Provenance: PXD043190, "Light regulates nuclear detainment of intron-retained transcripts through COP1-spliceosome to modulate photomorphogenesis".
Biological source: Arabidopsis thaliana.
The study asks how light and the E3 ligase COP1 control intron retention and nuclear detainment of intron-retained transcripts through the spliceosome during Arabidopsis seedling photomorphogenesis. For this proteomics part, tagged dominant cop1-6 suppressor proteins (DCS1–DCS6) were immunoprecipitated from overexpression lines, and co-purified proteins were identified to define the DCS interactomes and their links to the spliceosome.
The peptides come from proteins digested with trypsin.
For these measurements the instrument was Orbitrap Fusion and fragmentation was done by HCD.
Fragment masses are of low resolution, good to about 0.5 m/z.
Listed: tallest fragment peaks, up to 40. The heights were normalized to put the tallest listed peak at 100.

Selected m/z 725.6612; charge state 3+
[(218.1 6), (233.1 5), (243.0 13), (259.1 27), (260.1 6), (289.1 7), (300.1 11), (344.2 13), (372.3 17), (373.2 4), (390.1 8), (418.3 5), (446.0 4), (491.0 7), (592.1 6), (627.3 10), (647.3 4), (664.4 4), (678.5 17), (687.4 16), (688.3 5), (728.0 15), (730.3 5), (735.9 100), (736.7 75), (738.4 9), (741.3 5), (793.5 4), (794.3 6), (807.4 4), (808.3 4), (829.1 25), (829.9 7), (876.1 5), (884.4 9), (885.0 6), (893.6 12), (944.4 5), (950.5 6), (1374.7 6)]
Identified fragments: 218.1 y2 +AK, 289.1 y3 +A, 418.3 y4 +E, 807.4 y7 +EPY, 944.4 y8 +H, 687.4 y12++, 735.9 y13++ +P, 829.1 y15++ +GE, 893.6 y16++ +E, 390.1 b3 +EM[+15.9949]L, 884.4 y16-H2O++, 259.1 b2-H2O, 372.3 b3-H2O, 678.5 y6 or y12-H2O++, 373.2 b3-H2O isotope
What it could be:
1. EM[+15.9949]LEGEPPFANHEPYEAAK (0.99)
PTMs: oxidation on M2
Precursor mass error: -0.4 ppm
Protein: Serine/threonine-protein kinase VIK (VIK, Q9XI87)
Location: 358-376
Protein's organism: Arabidopsis thaliana
Measured neutral mass: 2173.962 Da